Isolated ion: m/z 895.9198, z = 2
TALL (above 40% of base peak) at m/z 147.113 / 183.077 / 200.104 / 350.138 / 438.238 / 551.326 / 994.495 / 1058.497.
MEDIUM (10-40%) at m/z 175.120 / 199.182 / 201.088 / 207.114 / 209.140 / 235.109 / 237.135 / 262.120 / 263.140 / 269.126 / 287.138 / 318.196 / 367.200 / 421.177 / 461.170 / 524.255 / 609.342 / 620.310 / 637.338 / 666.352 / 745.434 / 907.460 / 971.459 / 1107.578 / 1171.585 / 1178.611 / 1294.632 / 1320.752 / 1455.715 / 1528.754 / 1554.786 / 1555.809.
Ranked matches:
* AQSFDALSSM[+15.9949]AN[+0.9840]IAGYK	99%
Elemental formula: C77H119N19O28S
Precursor mass error: +3.2 ppm
Intensity explained: 61%
Bonds covered: 10 of 16
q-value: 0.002
Observed mass: 1789.825 Da
Marked peaks: b2 = 200.104, y10-CH4SO = 994.495, y4 = 438.238, y10 = 1058.497, b2-NH3 = 183.077, y5 = 551.326, y1 = 147.113, internal SFD = 350.138, y3 = 367.200, b3 = 287.138, y11-CH4SO = 1107.578, y9-CH4SO = 907.460, internal SF-CO = 207.114, b3-H2O = 269.126, y9 = 971.459, y12-CH4SO = 1178.611, y11 = 1171.585, y6 = 666.352, internal SF = 235.109, internal SFDA = 421.177

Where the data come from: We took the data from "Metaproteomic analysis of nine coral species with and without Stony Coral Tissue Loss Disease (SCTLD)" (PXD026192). The sample: organism: Pseudodiploria clivosa; material: coral nubbin (tissue with skeleton). The protein sample was treated with trypsin for digestion. Spectra from Orbitrap Fusion Lumos.